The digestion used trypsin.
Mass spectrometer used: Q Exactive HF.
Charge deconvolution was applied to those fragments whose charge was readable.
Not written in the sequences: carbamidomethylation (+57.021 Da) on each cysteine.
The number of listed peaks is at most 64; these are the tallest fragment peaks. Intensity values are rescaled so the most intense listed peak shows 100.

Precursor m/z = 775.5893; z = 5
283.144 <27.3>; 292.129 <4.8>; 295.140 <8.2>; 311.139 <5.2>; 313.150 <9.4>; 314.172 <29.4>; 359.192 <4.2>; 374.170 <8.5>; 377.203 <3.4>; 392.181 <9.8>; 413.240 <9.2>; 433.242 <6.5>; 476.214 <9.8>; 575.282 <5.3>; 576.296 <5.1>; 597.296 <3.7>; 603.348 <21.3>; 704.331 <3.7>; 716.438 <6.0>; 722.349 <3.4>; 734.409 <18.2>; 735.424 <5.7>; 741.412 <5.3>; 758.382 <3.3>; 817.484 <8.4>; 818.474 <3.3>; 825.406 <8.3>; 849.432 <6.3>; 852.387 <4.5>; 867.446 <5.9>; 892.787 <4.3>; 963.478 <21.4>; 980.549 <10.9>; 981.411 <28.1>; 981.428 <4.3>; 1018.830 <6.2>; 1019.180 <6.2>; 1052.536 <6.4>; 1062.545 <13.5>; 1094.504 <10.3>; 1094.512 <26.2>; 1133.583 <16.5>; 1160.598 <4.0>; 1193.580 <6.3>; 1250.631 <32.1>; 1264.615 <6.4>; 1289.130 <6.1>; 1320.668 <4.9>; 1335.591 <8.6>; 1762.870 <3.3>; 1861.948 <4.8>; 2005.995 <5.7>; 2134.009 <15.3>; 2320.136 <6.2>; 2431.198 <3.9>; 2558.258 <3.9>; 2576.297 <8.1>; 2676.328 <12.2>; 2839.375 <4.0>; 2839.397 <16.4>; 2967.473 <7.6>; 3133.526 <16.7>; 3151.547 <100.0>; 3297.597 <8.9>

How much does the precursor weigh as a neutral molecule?
3872.910 Da, the result of (m/z minus 1.00728) times 5.

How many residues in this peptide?
Length: 35 residues.

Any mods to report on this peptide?
No.

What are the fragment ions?
433.24 = y4, 603.35 = y6 +GL, 716.44 = y7 +I, 817.48 = y8 +T, 980.55 = y9 +Y, 741.41 = y15^2, 867.45 = y17^2 +HD, 1861.95 = y18 +K, 1052.54 = y20^2 +LE, 2320.14 = y22 +SE, 1160.60 = y22^2, 1289.13 = y24^2 +EQ, 2676.33 = y25 +V, 892.79 = y25^3, 2839.40 = y26 +Y, 2967.47 = y27 +Q, 1018.83 = y28^3 +S, 3151.55 = y29 +P, 314.17 = b3 +AIE, 413.24 = b4 +V, 576.30 = b5 +Y, 359.19 = y3-NH3, 2431.20 = y23-NH3, 3133.53 = y29-H2O, 283.14 = internal YF-CO, 292.13 = internal QY, 295.14 = internal PSQ-H2O, 311.14 = internal YF, 313.15 = internal PSQ, 374.17 = internal EVY-H2O, 392.18 = internal EVY, 476.21 = internal PSQY, 575.28 = internal PSQYV, 704.33 = internal PSQYVE

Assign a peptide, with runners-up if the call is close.
AIEVYFPSQYVEQSELEKHDGASTGKYTIGLGQTK (prob. 0.99)